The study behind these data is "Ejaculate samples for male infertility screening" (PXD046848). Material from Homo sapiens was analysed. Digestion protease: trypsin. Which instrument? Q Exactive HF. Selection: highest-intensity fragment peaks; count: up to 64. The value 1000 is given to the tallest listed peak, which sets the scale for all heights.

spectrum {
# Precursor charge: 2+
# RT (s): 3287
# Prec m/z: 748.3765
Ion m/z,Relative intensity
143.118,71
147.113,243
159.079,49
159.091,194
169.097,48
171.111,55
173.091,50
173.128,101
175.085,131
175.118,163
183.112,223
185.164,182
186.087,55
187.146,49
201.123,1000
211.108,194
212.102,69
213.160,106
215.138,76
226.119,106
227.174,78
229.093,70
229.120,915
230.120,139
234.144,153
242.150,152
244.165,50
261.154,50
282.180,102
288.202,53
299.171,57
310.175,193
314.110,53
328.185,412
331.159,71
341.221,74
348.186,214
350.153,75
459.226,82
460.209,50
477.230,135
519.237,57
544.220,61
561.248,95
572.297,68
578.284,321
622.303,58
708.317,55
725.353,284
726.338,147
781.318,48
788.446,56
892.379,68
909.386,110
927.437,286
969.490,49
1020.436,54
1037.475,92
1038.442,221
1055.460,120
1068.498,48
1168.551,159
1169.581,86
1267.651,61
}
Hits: {"EVVLQW(+15.99)FTENSK": 0.90}
PTMs: oxidation on W6 | Molecular formula: C68H102N16O22 | Calculated monoisotopic mass: 1494.7355 Da | Bonds covered: 10 of 11 | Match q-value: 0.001 | Protein's organism: Homo sapiens | Neutral mass: 1494.738 Da | Order taken from the database: E1-V2
Explained peaks:
201.123  a_2
229.120  b_2
328.185  b_3
578.284  y_5
927.437  y_7
725.353  y_6
147.113  y_1
1038.442  y_8-NH3
348.186  y_3
211.108  b_2-H2O
159.091  immonium W
310.175  b_3-H2O
185.164  int. VL-CO
1168.551  y_9
234.144  y_2
242.150  int. LQ
477.230  y_4
1055.460  y_8
213.160  int. VL
561.248  y_5-NH3
1037.475  y_8-H2O
459.226  y_4-H2O
341.221  int. VLQ
331.159  y_3-NH3
1267.651  y_10
519.237  y_8-H2O²⁺
708.317  y_6-NH3
460.209  y_4-NH3